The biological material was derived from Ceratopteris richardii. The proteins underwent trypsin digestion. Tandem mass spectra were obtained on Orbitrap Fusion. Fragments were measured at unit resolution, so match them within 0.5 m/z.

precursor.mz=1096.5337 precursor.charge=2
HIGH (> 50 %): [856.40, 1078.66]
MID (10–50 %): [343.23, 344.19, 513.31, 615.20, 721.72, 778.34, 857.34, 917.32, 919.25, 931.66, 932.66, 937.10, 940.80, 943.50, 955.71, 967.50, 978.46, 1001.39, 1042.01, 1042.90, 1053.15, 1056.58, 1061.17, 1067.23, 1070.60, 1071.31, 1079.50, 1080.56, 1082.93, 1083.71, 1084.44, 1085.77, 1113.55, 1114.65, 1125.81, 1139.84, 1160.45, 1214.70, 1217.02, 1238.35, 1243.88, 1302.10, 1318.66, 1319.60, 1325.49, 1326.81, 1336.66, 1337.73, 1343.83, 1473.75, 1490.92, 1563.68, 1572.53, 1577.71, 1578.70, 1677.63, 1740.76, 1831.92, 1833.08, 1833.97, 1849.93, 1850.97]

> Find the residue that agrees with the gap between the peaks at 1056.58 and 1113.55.
Observed difference: 56.97. Matching residue: glycine (G). Residue mass: 57.02.

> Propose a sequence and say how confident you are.
AIMISDAM[Oxidation]ETGTVQINSAPAR
Posterior probability: 95%
Also possible: none

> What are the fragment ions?
343.23: y(3)
615.20: y(6)
856.40: y(8)
1056.58: y(10)
1113.55: y(11)
1214.70: y(12)
1343.83: y(13)
1061.17: y(20)(2+)
978.46: b(9)
1336.66: b(13)
1577.71: b(15)
1849.93: b(18)
1473.75: y(14)-17
1318.66: b(13)-18
1831.92: b(18)-18
857.34: y(8) iso1
1114.65: y(11) iso1
1319.60: b(13)-18 iso1
1337.73: b(13) iso1
1578.70: b(15) iso1
1833.08: b(18)-18 iso1
1850.97: b(18) iso1

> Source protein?
NADP-dependent glyceraldehyde-3-phosphate dehydrogenase (KP509_07G028200, A0A8T2UGD2), residues 431 to 451.

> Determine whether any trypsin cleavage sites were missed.
Zero missed sites.